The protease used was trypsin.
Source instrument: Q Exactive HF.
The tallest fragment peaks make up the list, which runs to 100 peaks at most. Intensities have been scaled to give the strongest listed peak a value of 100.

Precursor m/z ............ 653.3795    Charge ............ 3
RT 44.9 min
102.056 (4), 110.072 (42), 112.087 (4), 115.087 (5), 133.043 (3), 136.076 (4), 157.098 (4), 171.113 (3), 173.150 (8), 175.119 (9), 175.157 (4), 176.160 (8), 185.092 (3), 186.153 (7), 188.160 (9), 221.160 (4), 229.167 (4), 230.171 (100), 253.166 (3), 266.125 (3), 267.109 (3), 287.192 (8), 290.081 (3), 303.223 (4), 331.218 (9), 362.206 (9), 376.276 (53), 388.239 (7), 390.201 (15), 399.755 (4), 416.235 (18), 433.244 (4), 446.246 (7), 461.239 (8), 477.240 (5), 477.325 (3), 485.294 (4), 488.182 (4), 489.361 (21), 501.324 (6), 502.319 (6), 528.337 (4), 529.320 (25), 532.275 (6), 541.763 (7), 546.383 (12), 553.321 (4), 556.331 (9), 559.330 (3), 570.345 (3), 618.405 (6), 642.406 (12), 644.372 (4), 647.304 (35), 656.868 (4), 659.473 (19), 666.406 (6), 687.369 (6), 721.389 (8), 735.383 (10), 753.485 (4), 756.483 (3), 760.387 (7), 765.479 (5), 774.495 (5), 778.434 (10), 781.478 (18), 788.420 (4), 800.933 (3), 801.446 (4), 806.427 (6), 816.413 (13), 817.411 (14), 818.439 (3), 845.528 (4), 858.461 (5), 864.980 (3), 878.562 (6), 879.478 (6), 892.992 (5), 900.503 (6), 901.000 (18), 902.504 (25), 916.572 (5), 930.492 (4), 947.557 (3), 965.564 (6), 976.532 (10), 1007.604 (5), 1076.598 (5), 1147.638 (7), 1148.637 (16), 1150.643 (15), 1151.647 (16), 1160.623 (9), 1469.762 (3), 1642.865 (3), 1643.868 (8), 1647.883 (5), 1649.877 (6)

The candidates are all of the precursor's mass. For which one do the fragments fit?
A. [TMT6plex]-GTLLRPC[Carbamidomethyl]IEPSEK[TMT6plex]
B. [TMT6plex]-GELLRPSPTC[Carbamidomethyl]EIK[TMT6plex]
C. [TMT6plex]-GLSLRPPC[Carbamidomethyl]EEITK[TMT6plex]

Option B. Matched b and y ions per candidate: 6 for A, 14 for B and 4 for C.

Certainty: almost certain, 99%
Assigned peaks: cleaved tag (230.17) | y1 (376.28) | b3 (529.32) | y2 (489.36) | b5-NH3 (781.48) | b2 (416.24) | b4 (642.41) | y4 (778.43) | b11++ (735.38) | y6 (976.53) | y8 (1160.62) | b1 (287.19) | a2 (388.24) | y5 (879.48) | y3 (618.41) | b7-NH3 (965.56) | a3 (501.32) | immonium R-NH3 (112.09) | immonium E (102.06) | int. PTC[Carbamidomethyl]E (488.18) | b5++ (399.76) | immonium C(cam) (133.04) | b11 (1469.76)
Probably mixed in: [TMT6plex]-C[Carbamidomethyl]AADLGLK[TMT6plex] (2+, m/z 653.39): b2 (461.24) | b3 (532.28) | y3 (546.38) | b4 (647.30) | b5 (760.39) | y5 (774.50) | b6 (817.41) | y6 (845.53) | y7 (916.57) | b7 (930.49)